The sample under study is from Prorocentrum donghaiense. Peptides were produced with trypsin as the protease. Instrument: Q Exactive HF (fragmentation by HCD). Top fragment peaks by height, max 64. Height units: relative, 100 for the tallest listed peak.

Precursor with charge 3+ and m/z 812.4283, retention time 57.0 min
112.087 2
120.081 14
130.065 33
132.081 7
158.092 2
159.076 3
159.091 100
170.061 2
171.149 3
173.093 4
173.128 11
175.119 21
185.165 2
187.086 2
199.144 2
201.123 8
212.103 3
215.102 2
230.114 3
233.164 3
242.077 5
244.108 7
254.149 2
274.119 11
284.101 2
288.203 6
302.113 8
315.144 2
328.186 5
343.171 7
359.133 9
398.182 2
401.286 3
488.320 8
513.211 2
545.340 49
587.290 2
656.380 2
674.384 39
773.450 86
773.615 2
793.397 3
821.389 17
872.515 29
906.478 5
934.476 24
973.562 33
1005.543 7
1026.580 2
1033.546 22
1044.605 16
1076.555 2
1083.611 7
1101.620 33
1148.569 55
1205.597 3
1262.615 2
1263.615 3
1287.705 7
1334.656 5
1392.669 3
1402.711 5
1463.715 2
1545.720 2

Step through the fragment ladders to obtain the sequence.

The precursor ion at m/z 812.4283 carries charge 3+, so its neutral mass is 2434.263 Da.

y series | from C-terminus | start H2O + H+ (19.018):
y1 175.119: +156.101 = R
y2 288.203: +113.084 = L/I
y3 401.286: +113.083 = L/I
y4 488.320: +87.034 = S
y5 545.340: +57.020 = G
y6 674.384: +129.044 = E
y7 773.450: +99.066 = V
y8 872.515: +99.065 = V
y9 973.562: +101.047 = T
y10 1044.605: +71.043 = A
y11 1101.620: +57.015 = G
y12 1287.705: +186.085 = W
The last y ion falls 1147.57 short of MH+, which corresponds to unidentified residues

b series, reading in from the N-terminus, initial value a proton (1.007):
b? 343.171: +342.164 = a gap (could be R + W, in either order)
b? 587.290: +244.119 = a gap (could be F + P, or L/I + M, in either order)
b? 821.389: +234.099 = a gap (could be A + Y, or F + S, or H + P, in either order)
b? 934.476: +113.087 = L/I
b? 1033.546: +99.070 = V
b? 1148.569: +115.023 = D
b? 1334.656: +186.087 = W

These steps get as far as {342.164}{244.119}{234.099}LVDWGATVVEGSLLR, leaving the gaps open. Read L as L or I.

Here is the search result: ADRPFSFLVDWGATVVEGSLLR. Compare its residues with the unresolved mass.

ADR accounts for the 342.164 gap (calc. 342.165).
PF accounts for the 244.119 gap (calc. 244.121).
SF accounts for the 234.099 gap (calc. 234.100).
Its calculated mass is 2434.264 Da, and the precursor gives 2434.263.

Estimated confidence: 0.99
Fragment assignments: 159.091 (imm W), 773.450 (y7), 1148.569 (b10), 545.340 (y5), 674.384 (y6), 973.562 (y9), 1101.620 (y11), 872.515 (y8), 934.476 (b8), 1033.546 (b9), 175.119 (y1), 821.389 (b7), 1044.605 (y10), 120.081 (imm F), 274.119 (internal DW-CO), 173.128 (internal TV-CO), 359.133 (internal DWG), 201.123 (internal TV), 302.113 (internal DW), 488.320 (y4), 1005.543 (a9), 1083.611 (y11-H2O), 1287.705 (y12), 343.171 (b3), 244.108 (internal WG), 288.203 (y2), 906.478 (a8), 328.186 (internal LVD), 1334.656 (b11), 173.093 (internal AT), 401.286 (y3), 230.114 (internal GAT), 212.103 (b4-NH3²⁺), 159.076 (a2), 171.149 (internal VV-CO), 793.397 (a7), 315.144 (internal WGA), 215.102 (internal VD), 1026.580 (y10-H2O), 587.290 (b5), 158.092 (y1-NH3), 199.144 (internal VV), 112.087 (imm R-NH3)